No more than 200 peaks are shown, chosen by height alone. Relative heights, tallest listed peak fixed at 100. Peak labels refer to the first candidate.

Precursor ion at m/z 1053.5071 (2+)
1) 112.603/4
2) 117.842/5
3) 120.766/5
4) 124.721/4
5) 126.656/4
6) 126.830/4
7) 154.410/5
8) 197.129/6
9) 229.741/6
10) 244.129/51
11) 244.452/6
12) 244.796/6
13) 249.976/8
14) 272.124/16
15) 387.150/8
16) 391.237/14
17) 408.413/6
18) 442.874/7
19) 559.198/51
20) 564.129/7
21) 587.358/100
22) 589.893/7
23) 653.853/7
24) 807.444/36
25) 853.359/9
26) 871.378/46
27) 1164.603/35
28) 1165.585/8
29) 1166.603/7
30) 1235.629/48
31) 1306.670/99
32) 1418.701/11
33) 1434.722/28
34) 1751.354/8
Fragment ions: 391.24 y3 +MIK, 587.36 y5 +PV, 807.44 y7 +GY, 1164.60 y10 +EEV, 1235.63 y11 +A, 1306.67 y12 +A, 1434.72 y13 +Q, 272.12 b2 +[Carbamidomethyl]-DV, 387.15 b3 +D, 559.20 b5 +DG, 871.38 b8 +LQA, 853.36 b8-18, 244.13 a2, 197.13 int. PV
Likeliest peptide: [Carbamidomethyl]-DVDDGLQAAEEVGYPVMIK (confidence 55%); else D[Carbamidomethyl]VDDGLQAAEEVGYPVMIK (confidence 15%)
Localization is not certain.

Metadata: Taxonomy: Homo sapiens. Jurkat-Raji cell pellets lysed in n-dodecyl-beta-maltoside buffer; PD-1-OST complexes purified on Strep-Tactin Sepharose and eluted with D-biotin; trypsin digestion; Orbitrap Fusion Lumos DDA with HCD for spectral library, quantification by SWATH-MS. Digest: trypsin. Data acquired on Orbitrap Fusion Lumos. Charge deconvolution was applied to those fragments whose charge was readable.